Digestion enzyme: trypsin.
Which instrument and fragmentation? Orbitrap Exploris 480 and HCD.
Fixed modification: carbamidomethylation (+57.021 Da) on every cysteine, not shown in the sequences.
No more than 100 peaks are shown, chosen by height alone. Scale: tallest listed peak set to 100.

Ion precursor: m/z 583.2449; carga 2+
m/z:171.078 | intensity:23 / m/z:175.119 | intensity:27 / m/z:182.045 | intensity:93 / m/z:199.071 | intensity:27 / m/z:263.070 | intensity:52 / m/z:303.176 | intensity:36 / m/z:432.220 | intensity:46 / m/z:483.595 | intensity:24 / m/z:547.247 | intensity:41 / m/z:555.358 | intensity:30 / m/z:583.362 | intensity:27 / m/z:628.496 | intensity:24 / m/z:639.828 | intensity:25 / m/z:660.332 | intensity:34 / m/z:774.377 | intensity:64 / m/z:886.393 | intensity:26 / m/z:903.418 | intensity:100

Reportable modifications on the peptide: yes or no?
Yes, oxidation on M2.

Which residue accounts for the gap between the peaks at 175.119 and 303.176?
gap=128.057; residue=glutamine (Q); residue mass=128.059

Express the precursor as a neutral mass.
Using (m/z − 1.00728) × 2, the mass is 1164.475 Da.

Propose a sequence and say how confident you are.
DM[Oxidation]ENLDEQR
Probability: 99%
Other candidates: none

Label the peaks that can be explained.
175.119,y1+
199.071,b2-CH4SO+
263.070,b2+
303.176,y2+
432.220,y3+
547.247,y4+
660.332,y5+
774.377,y6+
886.393,y7-NH3+
903.418,y7+

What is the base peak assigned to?
mz=903.418; ion=y7+; description=the last 7 residues (ENLDEQR), charge 1+

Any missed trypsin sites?
No site was missed.

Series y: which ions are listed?
y1, y2, y3, y4, y5, y6 and y7.

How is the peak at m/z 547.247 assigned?
For m/z 547.247, the assignment is y4+: the last 4 residues (DEQR), charge 1+.